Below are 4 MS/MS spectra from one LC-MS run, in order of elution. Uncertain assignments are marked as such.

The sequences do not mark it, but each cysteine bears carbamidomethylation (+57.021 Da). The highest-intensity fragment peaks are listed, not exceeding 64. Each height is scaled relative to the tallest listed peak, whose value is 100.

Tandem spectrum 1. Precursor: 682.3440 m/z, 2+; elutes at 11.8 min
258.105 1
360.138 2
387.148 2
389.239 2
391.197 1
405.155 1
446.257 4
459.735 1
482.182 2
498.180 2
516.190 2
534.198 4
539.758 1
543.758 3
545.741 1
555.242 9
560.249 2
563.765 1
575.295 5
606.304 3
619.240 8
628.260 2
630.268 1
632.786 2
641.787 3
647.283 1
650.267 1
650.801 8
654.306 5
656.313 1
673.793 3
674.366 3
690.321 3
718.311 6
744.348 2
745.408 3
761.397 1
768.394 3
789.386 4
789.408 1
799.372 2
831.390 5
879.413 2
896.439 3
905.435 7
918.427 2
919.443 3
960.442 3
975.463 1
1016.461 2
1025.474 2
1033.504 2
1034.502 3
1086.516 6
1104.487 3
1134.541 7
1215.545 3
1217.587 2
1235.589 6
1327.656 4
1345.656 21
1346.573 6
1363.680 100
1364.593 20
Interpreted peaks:
* 389.239 = y3
* 446.257 = y4
* 543.758 = b10-H2O++
* 575.295 = y5
* 674.366 = y6
* 690.321 = b6
* 745.408 = y7
* 761.397 = a7
* 789.386 = b7
* 905.435 = y8
* 918.427 = b8
* 975.463 = b9
* 1016.461 = y9-NH3
* 1033.504 = y9
* 1104.487 = b10
* 1134.541 = y10
* 1217.587 = b11
* 1235.589 = y11
* 1363.680 = prec
Candidate: KTTQCAVEGEIK [99%]
Likely co-fragmented peptide: SSTEELVHCM[Oxidation]R, 2+, precursor 682.80. Ions: y3 482.182, b5 534.198, y4 619.240, b6 647.283, y5 718.311, y6 831.390

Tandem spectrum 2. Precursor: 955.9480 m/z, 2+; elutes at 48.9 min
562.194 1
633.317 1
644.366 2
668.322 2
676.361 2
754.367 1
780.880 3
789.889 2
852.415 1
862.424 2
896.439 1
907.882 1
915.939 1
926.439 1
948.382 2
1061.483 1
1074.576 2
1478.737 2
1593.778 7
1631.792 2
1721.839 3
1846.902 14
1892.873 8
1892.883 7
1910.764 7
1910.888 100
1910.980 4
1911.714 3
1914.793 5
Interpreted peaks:
* 562.194 = b4
* 644.366 = y6
* 1074.576 = y10
* 1478.737 = y13
* 1593.778 = y14
* 1910.888 = prec
Candidate: WMDEM[Oxidation]KETTVSVSVPR [90%]

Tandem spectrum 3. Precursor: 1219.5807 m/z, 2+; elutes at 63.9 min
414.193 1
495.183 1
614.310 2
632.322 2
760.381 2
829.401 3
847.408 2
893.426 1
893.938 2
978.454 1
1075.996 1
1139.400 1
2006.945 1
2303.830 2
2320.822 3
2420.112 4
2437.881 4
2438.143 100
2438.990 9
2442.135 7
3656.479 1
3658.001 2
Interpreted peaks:
* 414.193 = b5-H2O
* 614.310 = b7-H2O
* 632.322 = b7
* 760.381 = b8
* 829.401 = b9-H2O
* 847.408 = b9
* 978.454 = y8
* 2006.945 = y18
* 2438.143 = prec
Candidate: GSSTVTVQSPSGQLMFDVNQNNK [60%]

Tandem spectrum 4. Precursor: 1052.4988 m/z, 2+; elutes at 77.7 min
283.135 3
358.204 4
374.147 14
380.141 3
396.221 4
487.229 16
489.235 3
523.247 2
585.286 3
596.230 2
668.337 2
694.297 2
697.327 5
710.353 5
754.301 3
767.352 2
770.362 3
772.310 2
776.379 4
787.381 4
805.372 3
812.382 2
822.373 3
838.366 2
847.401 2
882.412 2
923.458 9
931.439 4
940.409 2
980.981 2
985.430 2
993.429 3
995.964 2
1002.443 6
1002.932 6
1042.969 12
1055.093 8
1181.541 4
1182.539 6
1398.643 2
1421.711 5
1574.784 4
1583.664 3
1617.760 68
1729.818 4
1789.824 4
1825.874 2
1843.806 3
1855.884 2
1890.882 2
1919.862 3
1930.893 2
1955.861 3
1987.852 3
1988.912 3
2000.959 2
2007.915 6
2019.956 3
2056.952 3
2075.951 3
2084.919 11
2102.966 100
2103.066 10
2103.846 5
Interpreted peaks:
* 358.204 = y3
* 374.147 = b3
* 487.229 = b4
* 923.458 = b8
* 1181.541 = y10
* 1182.539 = y10 13C
* 1617.760 = y14
* 1843.806 = b16
* 1890.882 = y16
Candidate: NVCLPPEIPDGM[Oxidation]M[Oxidation]LFPNK [90%]

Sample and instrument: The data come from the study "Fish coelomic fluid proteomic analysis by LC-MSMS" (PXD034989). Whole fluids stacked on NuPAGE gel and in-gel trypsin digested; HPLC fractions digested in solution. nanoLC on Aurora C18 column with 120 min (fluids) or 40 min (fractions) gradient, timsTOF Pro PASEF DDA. Protein cleavage by trypsin. Analysis was carried out on timsTOF Pro.